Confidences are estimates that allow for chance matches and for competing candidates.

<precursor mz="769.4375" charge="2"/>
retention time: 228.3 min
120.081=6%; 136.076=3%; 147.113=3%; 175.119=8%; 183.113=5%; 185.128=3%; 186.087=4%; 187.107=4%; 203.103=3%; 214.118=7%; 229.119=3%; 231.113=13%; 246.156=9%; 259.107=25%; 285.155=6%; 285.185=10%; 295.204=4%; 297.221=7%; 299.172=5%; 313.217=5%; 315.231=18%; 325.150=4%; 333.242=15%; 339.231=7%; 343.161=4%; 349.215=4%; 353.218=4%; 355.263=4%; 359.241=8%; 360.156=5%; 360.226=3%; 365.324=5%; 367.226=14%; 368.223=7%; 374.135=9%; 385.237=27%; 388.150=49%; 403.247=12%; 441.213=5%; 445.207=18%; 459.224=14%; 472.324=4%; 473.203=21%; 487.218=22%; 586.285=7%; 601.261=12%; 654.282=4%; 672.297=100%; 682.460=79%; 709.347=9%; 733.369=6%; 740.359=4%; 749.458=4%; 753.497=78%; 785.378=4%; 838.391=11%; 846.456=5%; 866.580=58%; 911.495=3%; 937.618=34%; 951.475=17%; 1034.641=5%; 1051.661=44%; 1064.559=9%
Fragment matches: b6 at 672.30; y6 at 682.46; y7 at 753.50; y8 at 866.58; b3 at 388.15; y10 at 1051.66; y9 at 937.62; b2 at 259.11; b4 at 487.22; a4 at 459.22; a2 at 231.11; b5 at 601.26; y2 at 246.16; y3 at 359.24; y1 at 175.12; int(VN) at 214.12; int(VNA) at 285.16; immonium F at 120.08; a3 at 360.16; int(NAL) at 299.17; y10-17 at 1034.64; int(NA) at 186.09; b7 at 785.38; int(ALAP) at 353.22; int(EVN-18) at 325.15; int(EVN) at 343.16; b6-18 at 654.28; y4 at 472.32; int(EV) at 229.12; int(AL) at 185.13
Best match: [Gln->pyro-Glu]-QFEVNALAPLLLAR (0.99)
Theoretical neutral mass: 1536.8664 Da; Explained intensity: 68%; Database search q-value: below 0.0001; Measured neutral mass: 1536.860 Da; Order not fixed by the main ion series: Q1-F2, P9-L10

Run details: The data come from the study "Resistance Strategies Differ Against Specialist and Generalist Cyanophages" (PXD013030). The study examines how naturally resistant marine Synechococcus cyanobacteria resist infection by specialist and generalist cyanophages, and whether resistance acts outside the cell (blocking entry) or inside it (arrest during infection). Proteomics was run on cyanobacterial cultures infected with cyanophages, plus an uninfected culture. Sample details: organism: Synechococcus; treatment: cyanophage infection. The digest was prepared with trypsin. Fragmentation was carried out by HCD, with Q Exactive as the instrument.